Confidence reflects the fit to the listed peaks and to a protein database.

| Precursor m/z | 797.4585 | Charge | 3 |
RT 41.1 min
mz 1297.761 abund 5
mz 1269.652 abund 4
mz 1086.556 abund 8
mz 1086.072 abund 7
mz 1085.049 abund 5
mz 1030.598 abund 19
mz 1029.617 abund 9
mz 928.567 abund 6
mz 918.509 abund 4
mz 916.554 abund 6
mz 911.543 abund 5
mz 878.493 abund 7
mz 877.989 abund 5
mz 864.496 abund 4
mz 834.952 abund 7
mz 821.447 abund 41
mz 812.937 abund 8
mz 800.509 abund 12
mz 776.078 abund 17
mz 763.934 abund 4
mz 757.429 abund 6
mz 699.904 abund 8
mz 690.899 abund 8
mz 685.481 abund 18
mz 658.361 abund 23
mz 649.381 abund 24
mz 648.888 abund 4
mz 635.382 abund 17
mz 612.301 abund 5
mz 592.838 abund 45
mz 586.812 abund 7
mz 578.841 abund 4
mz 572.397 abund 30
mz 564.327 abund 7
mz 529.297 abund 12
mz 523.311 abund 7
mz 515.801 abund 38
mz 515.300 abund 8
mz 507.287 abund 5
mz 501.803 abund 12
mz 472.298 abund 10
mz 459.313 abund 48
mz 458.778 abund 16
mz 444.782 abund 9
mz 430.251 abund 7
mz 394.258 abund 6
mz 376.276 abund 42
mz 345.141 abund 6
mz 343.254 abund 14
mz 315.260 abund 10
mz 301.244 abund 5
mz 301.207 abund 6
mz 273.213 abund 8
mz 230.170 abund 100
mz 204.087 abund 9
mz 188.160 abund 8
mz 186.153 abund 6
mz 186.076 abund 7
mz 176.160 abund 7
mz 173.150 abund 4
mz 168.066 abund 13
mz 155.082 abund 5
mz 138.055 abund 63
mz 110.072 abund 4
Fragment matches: 230.170: intact tag, 459.313: y2-CH4SO, 592.838: b7²⁺, 376.276: y1, 821.447: b11²⁺, 515.801: b5²⁺, 572.397: y3-CH4SO, 649.381: b8²⁺, 1030.598: b5, 685.481: y4-CH4SO, 458.778: b4²⁺, 800.509: y5-CH4SO, 1029.617: y7-CH4SO, 273.213: a1, 699.904: b9²⁺, 690.899: b9-H2O²⁺, 812.937: b11-NH3²⁺, 430.251: b2, 523.311: y2, 878.493: b12²⁺ 13C, 564.327: b6²⁺, 928.567: y6-CH4SO, 345.141: int. TQD, 301.207: b1, 916.554: b4, 394.258: b3²⁺, 507.287: b5-NH3²⁺, 877.989: b12²⁺, 1297.761: b8, 612.301: int. PGLTQD, 763.934: b10²⁺
Call: (tmt)-AEK(tmt)ENPGLTQDIIM(ox)K(tmt)
Estimated probability: 0.99
Modifications: a TMT 6/10/11-plex tag on the N-terminus, a TMT 6/10/11-plex tag on K3, oxidation on M14 and a TMT 6/10/11-plex tag on K15; Formula: C96[13C]12H183N22[15N]3O32S; Calculated mass: 2389.3495 Da; Error: +1.7 ppm; Intensity explained: 63%; Protein's organism: Mus musculus; Precursor neutral mass: 2389.354 Da

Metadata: The sample was sourced from Mus musculus. Experimental condition: strain: C57BL/6 background; material: tibialis anterior muscle; health: mixed: healthy and Duchenne muscular dystrophy models; time: 16 weeks of age; multiplexed genotypes: wild type, mdx, mdx52 (3 mice each); fraction: IEF fraction 56. The peptides come from proteins digested with trypsin. Tandem mass spectra were obtained on Q Exactive by means of HCD fragmentation.